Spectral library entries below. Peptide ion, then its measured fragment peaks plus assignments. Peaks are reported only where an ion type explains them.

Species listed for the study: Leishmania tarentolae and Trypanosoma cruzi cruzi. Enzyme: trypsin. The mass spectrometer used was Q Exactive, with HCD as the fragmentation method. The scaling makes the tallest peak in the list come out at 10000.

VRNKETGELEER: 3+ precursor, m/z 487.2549
<peaks>
102.056	2886 (immonium E)
159.077	1654 (internal-TG)
175.119	10000 (y(1))
256.176	1938 (b(2))
304.160	3928 (y(2))
415.197	1353 (y(3)-H2O)
433.204	4519 (y(3))
481.586	1226 (precursor-NH3+++)
498.315	2404 (b(4))
546.289	6372 (y(4))
627.362	2411 (b(5))
675.327	1711 (y(5))
732.357	7202 (y(6))
833.399	4604 (y(7))
</peaks>
ID confidence: almost certain

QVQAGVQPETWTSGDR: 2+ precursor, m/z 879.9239
<peaks>
129.102	509 (internal-GV-CO)
157.096	232 (internal-GV)
175.119	1174 (y(1))
211.108	543 (b(2)-NH3)
228.134	668 (b(2))
257.123	370 (internal-QAG)
328.196	210 (a(3))
339.166	5630 (b(3)-NH3)
347.167	383 (y(3))
356.192	500 (b(3))
410.203	4429 (b(4)-NH3)
434.199	847 (y(4))
467.225	9453 (b(5)-NH3)
484.250	334 (b(5))
535.246	1385 (y(5))
566.295	1510 (b(6)-NH3)
579.768	352 (y(10)-H2O++)
721.326	569 (y(6))
951.416	296 (y(8))
1030.459	356 (y(9)-H2O)
1031.437	319 (y(9)-NH3)
1048.470	10000 (y(9))
1158.512	547 (y(10)-H2O)
1159.503	1123 (y(10)-NH3)
1176.532	3652 (y(10))
1275.592	505 (y(11))
1332.610	1376 (y(12))
</peaks>
ID confidence: almost certain